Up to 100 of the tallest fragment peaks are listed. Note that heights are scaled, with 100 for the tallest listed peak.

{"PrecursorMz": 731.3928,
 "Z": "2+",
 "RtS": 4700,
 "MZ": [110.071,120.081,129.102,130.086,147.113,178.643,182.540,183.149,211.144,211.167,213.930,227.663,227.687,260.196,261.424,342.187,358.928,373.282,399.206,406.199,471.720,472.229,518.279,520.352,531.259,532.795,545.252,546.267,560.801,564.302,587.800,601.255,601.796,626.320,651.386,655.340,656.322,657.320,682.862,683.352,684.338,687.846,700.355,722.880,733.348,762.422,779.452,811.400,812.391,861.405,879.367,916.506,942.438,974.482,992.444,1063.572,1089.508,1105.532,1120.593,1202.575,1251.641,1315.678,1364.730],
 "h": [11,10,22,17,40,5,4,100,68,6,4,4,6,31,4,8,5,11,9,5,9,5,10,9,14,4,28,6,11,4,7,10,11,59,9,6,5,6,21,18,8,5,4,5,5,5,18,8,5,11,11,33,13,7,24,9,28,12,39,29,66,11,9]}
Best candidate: PIMGFHQMFLLK, probability 99%
Mods: none; Precursor mass error: +2.6 ppm; Intensity explained: 79%; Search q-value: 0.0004; Protein match: Nuclear transport factor 2 (NUTF2, P61970); Location: 95-106; Species: Homo sapiens; Specificity: one end was not made by the enzyme; Residues the ladder does not order: none
Fragment assignments:
110.071,imm. H
120.081,imm. F
129.102,y1-H2O
130.086,y1-NH3
147.113,y1
183.149,a2
211.144,b2
260.196,y2
342.187,b3
373.282,y3
399.206,b4
406.199,b7++
471.720,b8++
518.279,a5
520.352,y4
545.252,b9++
546.267,b5
560.801,y9++
601.796,b10++
626.320,y10++
651.386,y5
682.862,y11++
722.880,prec-NH3++
762.422,y6-NH3
779.452,y6
811.400,b7
916.506,y7
942.438,b8
1063.572,y8
1089.508,b9
1120.593,y9
1202.575,b10
1251.641,y10
1315.678,b11
1364.730,y11

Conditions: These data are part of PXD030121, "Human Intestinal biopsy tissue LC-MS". The specimen is from Homo sapiens. Experimental condition: material: colon biopsy tissue; clinical group: severe ulcerative colitis; treatment: none (no infliximab history). Proteins were proteolysed with trypsin. Peptides were fragmented with HCD and the spectra were recorded on Orbitrap Exploris 480.